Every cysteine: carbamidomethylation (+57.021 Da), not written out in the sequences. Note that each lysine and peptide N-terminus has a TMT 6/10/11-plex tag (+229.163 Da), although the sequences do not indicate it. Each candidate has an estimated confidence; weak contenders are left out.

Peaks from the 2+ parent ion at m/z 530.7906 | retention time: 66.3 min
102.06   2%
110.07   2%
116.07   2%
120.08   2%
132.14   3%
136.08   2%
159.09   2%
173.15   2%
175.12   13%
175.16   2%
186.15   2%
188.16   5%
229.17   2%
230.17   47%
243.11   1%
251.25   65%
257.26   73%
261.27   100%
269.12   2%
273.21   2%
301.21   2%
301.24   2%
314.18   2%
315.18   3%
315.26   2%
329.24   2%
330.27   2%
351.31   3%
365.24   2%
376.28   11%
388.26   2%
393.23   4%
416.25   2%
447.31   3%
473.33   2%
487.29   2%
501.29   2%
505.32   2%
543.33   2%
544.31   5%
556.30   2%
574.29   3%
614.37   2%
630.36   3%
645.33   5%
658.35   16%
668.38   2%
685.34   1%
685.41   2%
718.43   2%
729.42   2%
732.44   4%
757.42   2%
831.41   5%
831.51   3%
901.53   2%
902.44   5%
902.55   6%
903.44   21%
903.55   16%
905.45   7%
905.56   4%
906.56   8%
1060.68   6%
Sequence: WAGNVER
Match confidence: good, 90%
Molecular formula: C44[13C]4H74N13[15N]O13
Precursor neutral mass: 1059.567 Da
Order taken from the database: none
Peak assignments: imm(E) at 102.06, imm(W) at 159.09, y1+ at 175.12, cleaved tag at 230.17, a1+ at 388.26, b1+ at 416.25, b2+ at 487.29, b3+ at 544.31, y5+ at 574.29, a4+ at 630.36, y6+ at 645.33, b4+ at 658.35, a5+ at 729.42, b5+ at 757.42

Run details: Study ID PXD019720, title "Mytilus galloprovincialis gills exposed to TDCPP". The sample was prepared from Mytilus galloprovincialis. Mediterranean mussels were exposed for 7 and 28 days to seawater (control), an acetone solvent control, or 10 µg/L of the flame retardant TDCPP, and their gill proteomes were compared. Gill protein pools from the six treatments were labelled with TMT 6-plex, with one pool per treatment in each of three multiplexed experiments. Each experiment was split into eight high-pH reversed-phase fractions. Recorded for this sample: run type: fraction series; material: gills; mixed conditions: control, solvent control (acetone) and TDCPP 10 µg/L at 7 and 28 days; extract: high pH reversed-phase peptide fraction; fraction: fraction 4. Cleavage enzyme: trypsin. Source instrument: LTQ Orbitrap Elite.